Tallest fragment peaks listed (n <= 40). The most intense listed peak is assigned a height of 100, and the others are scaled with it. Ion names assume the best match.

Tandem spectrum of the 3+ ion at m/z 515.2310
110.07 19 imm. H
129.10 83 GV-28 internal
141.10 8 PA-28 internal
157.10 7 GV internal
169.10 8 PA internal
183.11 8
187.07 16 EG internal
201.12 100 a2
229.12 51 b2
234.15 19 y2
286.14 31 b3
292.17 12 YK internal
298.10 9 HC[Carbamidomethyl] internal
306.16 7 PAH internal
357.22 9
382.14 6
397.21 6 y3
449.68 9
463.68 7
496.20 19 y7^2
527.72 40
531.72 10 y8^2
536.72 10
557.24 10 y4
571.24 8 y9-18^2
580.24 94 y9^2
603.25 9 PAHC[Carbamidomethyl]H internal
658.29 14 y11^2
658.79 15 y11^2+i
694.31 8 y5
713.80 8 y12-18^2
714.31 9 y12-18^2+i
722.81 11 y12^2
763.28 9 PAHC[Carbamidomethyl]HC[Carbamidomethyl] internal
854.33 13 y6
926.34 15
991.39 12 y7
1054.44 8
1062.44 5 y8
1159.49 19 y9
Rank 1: VEGVPAHC[Carbamidomethyl]HC[Carbamidomethyl]YKS (confidence 99%)
PTMs: carbamidomethylation on C8 and carbamidomethylation on C10; Theoretical neutral mass: 1542.6708 Da; Share of listed intensity explained: 85%; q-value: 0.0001; Residues whose order the peaks leave open: K12-S13

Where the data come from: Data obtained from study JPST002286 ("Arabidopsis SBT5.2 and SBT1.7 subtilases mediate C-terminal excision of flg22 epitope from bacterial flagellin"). The study sought Arabidopsis apoplastic proteases that cleave bacterial flagellin at the C-terminus of the flg22 epitope. Proteins secreted into submerged culture medium were separated by native two-dimensional electrophoresis, active gel pieces were found with a fluorescence-quenching substrate and identified by in-gel digestion proteomics. Flagellin digests made with medium from wild-type and subtilase mutant plants were compared, and the leaf apoplast proteome was compared with the submerged culture medium proteome. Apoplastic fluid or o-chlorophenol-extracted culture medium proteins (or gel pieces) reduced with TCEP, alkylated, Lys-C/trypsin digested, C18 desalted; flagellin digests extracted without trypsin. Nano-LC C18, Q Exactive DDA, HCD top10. The sample: organism: Arabidopsis thaliana; strain: Columbia; material: submerged culture medium; genotype: wild type; medium: B5 liquid medium with 1% sucrose; extract: Lys-C/trypsin digest. Peptides were generated by digestion with trypsin. The instrument in this experiment was Q Exactive; ions were fragmented by HCD.